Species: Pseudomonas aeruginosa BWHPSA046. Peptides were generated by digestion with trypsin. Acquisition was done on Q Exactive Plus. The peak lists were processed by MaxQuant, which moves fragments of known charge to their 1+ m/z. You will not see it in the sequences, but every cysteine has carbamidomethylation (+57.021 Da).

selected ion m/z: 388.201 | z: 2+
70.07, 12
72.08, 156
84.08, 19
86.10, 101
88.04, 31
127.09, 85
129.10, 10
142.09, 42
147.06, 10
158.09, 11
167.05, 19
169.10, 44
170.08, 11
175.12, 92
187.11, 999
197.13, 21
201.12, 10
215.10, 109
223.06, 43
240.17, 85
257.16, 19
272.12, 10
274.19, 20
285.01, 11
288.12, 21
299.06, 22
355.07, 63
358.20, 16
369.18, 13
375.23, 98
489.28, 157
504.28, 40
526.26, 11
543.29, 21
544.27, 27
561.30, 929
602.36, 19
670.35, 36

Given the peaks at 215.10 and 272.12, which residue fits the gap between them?
The residue mass of glycine (G) is 57.02, which matches the gap of 57.02.

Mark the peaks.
[(175.12, "y1"), (274.19, "y2"), (375.23, "y3"), (504.28, "y4"), (561.30, "y5"), (215.10, "b2"), (272.12, "b3"), (158.09, "y1-NH3"), (257.16, "y2-NH3"), (358.20, "y3-NH3"), (543.29, "y5-H2O"), (544.27, "y5-NH3"), (88.04, "a1"), (187.11, "a2"), (201.12, "int(TV)"), (288.12, "int(GET)"), (72.08, "imm(V)")]

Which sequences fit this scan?
DVGETVR, secure, 99%

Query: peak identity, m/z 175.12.
It is y1 at m/z 175.12: the last residue (R), charge 1+.

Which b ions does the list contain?
b2 and b3.

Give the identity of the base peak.
What appears at m/z 187.11 is a2, namely the first 2 residues (DV), charge 1+, minus CO.

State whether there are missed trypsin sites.
Missed sites: 0.